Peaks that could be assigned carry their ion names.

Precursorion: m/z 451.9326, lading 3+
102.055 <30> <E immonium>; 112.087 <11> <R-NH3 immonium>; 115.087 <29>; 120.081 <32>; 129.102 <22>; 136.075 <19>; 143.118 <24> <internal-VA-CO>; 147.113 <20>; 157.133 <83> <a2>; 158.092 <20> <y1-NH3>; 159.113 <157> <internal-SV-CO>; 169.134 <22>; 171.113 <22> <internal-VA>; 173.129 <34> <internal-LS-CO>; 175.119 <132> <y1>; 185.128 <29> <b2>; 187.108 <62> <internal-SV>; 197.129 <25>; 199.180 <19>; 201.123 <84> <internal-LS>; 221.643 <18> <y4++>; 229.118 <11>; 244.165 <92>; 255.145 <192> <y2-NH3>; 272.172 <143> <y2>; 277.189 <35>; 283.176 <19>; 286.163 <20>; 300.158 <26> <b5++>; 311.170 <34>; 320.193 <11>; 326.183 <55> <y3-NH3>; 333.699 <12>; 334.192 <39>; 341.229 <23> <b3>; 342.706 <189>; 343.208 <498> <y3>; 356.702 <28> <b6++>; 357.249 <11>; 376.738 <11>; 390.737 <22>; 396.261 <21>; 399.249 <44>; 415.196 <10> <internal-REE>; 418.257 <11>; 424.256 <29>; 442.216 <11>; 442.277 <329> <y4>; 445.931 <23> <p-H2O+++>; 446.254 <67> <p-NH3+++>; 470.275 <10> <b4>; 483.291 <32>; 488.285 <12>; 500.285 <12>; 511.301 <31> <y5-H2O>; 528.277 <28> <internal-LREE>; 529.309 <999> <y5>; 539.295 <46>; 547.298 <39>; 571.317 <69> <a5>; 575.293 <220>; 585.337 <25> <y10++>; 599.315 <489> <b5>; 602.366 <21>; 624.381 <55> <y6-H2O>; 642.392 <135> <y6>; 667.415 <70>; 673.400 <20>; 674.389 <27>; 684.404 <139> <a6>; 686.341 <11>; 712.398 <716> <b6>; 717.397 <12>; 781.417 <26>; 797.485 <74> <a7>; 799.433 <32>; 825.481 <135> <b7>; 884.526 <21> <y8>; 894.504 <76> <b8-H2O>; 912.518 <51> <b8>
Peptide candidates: {"ALREELLSVAPR": 0.99}
Error: -1.2 ppm | Matched intensity: 79% | Bond coverage: 10 of 11 | Peptide ends: one end was not made by the enzyme | Stretches of unproven order: A1-L2

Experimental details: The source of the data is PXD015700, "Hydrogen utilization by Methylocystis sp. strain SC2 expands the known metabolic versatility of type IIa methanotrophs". The sample was taken from Methylocystis hydrogenophila. The study tests whether the type IIa methanotroph Methylocystis sp. strain SC2 can use hydrogen together with methane to raise biomass and protein yield. Cultures were grown at different CH4/O2 ratios with or without added H2, and their proteomes were compared by label-free proteomics. The sample: strain: SC2; material: cells. The peptides result from digestion with trypsin. MS instrument: Q Exactive.